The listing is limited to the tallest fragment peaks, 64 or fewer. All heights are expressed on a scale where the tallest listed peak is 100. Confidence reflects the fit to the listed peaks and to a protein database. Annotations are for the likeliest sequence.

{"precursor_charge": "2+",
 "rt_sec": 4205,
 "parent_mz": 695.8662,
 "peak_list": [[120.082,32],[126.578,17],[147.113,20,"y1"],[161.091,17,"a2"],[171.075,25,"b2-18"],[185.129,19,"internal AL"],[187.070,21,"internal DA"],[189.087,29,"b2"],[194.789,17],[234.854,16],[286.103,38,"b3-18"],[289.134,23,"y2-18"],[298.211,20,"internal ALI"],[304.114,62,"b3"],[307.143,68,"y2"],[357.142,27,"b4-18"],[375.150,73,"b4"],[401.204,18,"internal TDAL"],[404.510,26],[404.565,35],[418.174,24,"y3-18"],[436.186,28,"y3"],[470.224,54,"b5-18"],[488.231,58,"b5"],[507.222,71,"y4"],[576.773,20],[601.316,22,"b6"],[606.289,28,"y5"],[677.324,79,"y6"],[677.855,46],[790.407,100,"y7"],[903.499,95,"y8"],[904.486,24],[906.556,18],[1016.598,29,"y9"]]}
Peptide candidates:
1. STDALILAVAEC[Carbamidomethyl]K (prob. 0.99)
Modified residues: carbamidomethylation on C12; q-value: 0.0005; From protein: Sporulation-specific protein 22 (SPO22, P40511); Protein positions: 556-568

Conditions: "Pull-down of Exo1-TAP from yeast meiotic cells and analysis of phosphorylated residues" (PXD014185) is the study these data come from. Organism(s): Saccharomyces cerevisiae. Recorded for this sample: strain: VBD2070; material: meiotic cells; genotype: ndt80 deletion, Exo1-TAP, inducible CDC5; treatment: CDC5 induction; time: 8 h 15 min in meiosis (1 h 15 min after CDC5 induction); medium: sporulation medium; extract: Exo1-TAP pull-down, excised gel band. For digestion, trypsin was used. Mass spectrometer: Q Exactive HF-X. Fragmentation method: HCD.